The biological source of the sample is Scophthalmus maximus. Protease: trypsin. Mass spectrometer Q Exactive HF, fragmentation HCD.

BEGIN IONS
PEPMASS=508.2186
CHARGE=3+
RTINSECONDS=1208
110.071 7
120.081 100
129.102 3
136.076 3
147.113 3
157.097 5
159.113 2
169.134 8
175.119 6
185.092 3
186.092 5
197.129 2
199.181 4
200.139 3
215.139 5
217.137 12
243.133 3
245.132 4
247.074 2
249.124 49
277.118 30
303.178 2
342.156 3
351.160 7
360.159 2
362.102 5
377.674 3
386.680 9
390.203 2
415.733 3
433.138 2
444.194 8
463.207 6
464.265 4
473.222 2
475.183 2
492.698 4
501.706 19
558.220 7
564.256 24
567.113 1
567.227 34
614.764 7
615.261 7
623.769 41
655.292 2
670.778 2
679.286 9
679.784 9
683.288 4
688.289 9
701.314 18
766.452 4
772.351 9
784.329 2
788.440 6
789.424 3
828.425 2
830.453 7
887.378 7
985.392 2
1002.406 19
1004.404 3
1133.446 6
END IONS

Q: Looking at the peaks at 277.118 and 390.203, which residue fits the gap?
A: The difference is 113.085, which corresponds to leucine or isoleucine (L/I), residue mass 113.084.

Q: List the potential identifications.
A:
* FELMDDAHTC(cam)QR - 99%

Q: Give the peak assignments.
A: immonium H 110.071 | immonium F 120.081 | y1 175.119 | int EL-28 215.139 | int LM-28 217.137 | int EL 243.133 | int LM 245.132 | int MD 247.074 | a2 249.124 | b2 277.118 | y2 303.178 | y5-18^2+ 342.156 | y5^2+ 351.160 | int LMD 360.159 | int MDD 362.102 | y6-18^2+ 377.674 | y6^2+ 386.680 | b3 390.203 | int MDDA 433.138 | y7^2+ 444.194 | y3 463.207 | int LMDD 475.183 | y8-18^2+ 492.698 | y8^2+ 501.706 | y9-18^2+ 558.220 | y4 564.256 | y9^2+ 567.227 | y10-18^2+ 614.764 | y10-17^2+ 615.261 | y10^2+ 623.769 | y11-18^2+ 679.286 | y11-18^2+ isotope 679.784 | y11^2+ 688.289 | y5 701.314 | y6 772.351 | y7 887.378 | y8 1002.406 | y9 1133.446

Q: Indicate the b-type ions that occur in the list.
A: b2 and b3.

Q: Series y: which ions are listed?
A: y1, y2, y3, y4, y5, y6, y7, y8, y9, y10 and y11.

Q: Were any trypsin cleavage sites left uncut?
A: Zero missed sites.